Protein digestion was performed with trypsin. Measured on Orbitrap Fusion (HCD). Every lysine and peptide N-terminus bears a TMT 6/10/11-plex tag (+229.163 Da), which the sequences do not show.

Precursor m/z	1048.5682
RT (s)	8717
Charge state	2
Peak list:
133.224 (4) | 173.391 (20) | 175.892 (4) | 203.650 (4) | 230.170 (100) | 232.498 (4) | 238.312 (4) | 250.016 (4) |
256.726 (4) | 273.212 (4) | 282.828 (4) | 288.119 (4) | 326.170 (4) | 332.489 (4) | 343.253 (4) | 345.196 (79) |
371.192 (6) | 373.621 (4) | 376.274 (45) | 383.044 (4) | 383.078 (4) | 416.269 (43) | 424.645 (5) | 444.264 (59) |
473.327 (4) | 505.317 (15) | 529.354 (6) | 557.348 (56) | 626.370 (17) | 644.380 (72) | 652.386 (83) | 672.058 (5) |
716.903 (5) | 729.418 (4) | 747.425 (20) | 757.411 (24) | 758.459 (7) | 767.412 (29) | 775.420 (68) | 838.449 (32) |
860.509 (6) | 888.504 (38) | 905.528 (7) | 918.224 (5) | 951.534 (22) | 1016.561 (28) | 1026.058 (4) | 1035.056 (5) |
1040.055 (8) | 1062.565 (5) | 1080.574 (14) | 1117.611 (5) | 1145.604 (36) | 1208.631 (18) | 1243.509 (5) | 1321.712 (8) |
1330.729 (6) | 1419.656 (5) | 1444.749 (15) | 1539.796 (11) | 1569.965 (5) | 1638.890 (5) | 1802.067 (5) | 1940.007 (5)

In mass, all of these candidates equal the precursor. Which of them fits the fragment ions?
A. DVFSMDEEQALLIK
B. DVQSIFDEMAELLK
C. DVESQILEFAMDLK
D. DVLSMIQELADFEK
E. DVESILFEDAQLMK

Select D (DVLSMIQELADFEK).

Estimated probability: 99%
Peaks accounted for: {"y1": 376.27, "y2": 505.32, "y3": 652.39, "y4": 767.41, "y5": 838.45, "y6": 951.53, "y7": 1080.57, "y8": 1208.63, "y9": 1321.71, "y11": 1539.80, "b1": 345.20, "b2": 444.26, "b3": 557.35, "b4": 644.38, "b5": 775.42, "b6": 888.50, "b7": 1016.56, "b8": 1145.60, "b11": 1444.75, "y7-H2O": 1062.57, "b4-H2O": 626.37, "b5-H2O": 757.41, "a2": 416.27, "a3": 529.35, "a5": 747.43, "a6": 860.51, "a8": 1117.61, "p-NH3++": 1040.06, "IQE internal": 371.19, "tag ion": 230.17}